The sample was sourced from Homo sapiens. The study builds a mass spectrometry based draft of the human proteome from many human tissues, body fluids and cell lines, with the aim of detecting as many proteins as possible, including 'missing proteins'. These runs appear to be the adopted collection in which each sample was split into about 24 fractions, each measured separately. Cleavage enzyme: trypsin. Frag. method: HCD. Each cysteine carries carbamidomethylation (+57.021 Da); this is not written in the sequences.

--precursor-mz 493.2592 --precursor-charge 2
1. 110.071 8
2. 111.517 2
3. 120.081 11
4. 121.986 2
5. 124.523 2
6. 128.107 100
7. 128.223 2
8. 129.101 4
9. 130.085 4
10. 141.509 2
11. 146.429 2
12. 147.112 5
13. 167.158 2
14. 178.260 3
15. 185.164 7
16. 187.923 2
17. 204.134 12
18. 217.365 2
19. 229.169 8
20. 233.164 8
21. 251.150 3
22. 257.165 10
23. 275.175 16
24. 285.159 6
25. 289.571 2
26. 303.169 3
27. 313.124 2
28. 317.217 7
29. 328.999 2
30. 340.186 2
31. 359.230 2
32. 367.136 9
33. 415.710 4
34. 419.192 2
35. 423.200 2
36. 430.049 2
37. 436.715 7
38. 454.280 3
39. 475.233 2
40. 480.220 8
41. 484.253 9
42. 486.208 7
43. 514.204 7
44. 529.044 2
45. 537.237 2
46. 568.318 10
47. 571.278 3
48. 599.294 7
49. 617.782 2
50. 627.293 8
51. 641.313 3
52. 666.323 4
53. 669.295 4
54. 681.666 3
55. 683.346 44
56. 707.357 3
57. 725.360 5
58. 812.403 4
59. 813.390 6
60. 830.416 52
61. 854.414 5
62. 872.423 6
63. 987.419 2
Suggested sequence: [Acetyl]-LFDNHLGK
Estimated confidence: very strong, 99%
Formula: C45H68N12O13
Error: +1.0 ppm
Backbone bonds with an ion: 7 of 7
Protein match: Myosin-7 (MYH7, P12883)
Protein's organism: Homo sapiens
Neutral mass: 984.504 Da
Stretches of unproven order: none
Fragment ions:
1. 110.071 8 = immonium H
2. 111.517 2 = n/a
3. 120.081 11 = immonium F
4. 121.986 2 = n/a
5. 124.523 2 = n/a
6. 128.107 100 = a1
7. 128.223 2 = n/a
8. 129.101 4 = y1-H2O
9. 130.085 4 = y1-NH3
10. 141.509 2 = n/a
11. 146.429 2 = n/a
12. 147.112 5 = y1
13. 167.158 2 = n/a
14. 178.260 3 = n/a
15. 185.164 7 = n/a
16. 187.923 2 = n/a
17. 204.134 12 = y2
18. 217.365 2 = n/a
19. 229.169 8 = n/a
20. 233.164 8 = n/a
21. 251.150 3 = internal-HL
22. 257.165 10 = n/a
23. 275.175 16 = a2
24. 285.159 6 = b2-H2O
25. 289.571 2 = n/a
26. 303.169 3 = b2
27. 313.124 2 = n/a
28. 317.217 7 = y3
29. 328.999 2 = n/a
30. 340.186 2 = n/a
31. 359.230 2 = n/a
32. 367.136 9 = internal-DNH
33. 415.710 4 = y7^2
34. 419.192 2 = n/a
35. 423.200 2 = n/a
36. 430.049 2 = n/a
37. 436.715 7 = n/a
38. 454.280 3 = y4
39. 475.233 2 = n/a
40. 480.220 8 = internal-DNHL
41. 484.253 9 = precursor-H2O^2
42. 486.208 7 = n/a
43. 514.204 7 = internal-FDNH
44. 529.044 2 = n/a
45. 537.237 2 = n/a
46. 568.318 10 = y5
47. 571.278 3 = n/a
48. 599.294 7 = n/a
49. 617.782 2 = n/a
50. 627.293 8 = n/a
51. 641.313 3 = n/a
52. 666.323 4 = y6-NH3
53. 669.295 4 = b5
54. 681.666 3 = n/a
55. 683.346 44 = y6
56. 707.357 3 = n/a
57. 725.360 5 = n/a
58. 812.403 4 = y7-H2O
59. 813.390 6 = y7-NH3
60. 830.416 52 = y7
61. 854.414 5 = n/a
62. 872.423 6 = n/a
63. 987.419 2 = n/a